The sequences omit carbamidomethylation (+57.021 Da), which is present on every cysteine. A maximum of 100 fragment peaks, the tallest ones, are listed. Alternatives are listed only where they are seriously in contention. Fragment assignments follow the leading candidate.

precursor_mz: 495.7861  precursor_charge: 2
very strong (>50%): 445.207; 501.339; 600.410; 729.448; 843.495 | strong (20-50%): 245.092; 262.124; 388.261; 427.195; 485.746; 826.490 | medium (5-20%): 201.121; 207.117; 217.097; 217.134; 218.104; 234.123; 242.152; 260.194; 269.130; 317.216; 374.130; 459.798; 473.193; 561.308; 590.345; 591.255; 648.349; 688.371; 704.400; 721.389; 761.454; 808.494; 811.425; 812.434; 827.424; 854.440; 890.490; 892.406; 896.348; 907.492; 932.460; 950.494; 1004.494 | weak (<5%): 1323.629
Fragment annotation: 260.194 y(2) +LK | 317.216 y(3) +G | 388.261 y(4) +A | 501.339 y(5) +I | 600.410 y(6) +V | 729.448 y(7) +E | 843.495 y(8) +N | 245.092 b(2)-NH3 | 374.130 b(3)-NH3 | 827.424 b(8)-NH3 | 234.123 a(2) | 242.152 int IAG
Match: FNEVIAGLK
Estimated probability: 0.99
Modified residues: none
Theoretical neutral mass: 989.5546 Da
Matched intensity: 47%
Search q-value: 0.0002
Precursor neutral mass: 989.558 Da
Residues the ladder does not order: L8-K9

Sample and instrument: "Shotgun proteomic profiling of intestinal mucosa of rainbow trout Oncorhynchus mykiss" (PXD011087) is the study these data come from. Sampled organism(s): Oncorhynchus mykiss. Sample conditions: material: posterior intestinal mucosa; treatment: mock exposure (sterile tryptic soya broth); time: 3 days post exposure; extract: FASP tryptic digest. Digestion was done with trypsin. Recorded on TripleTOF 5600.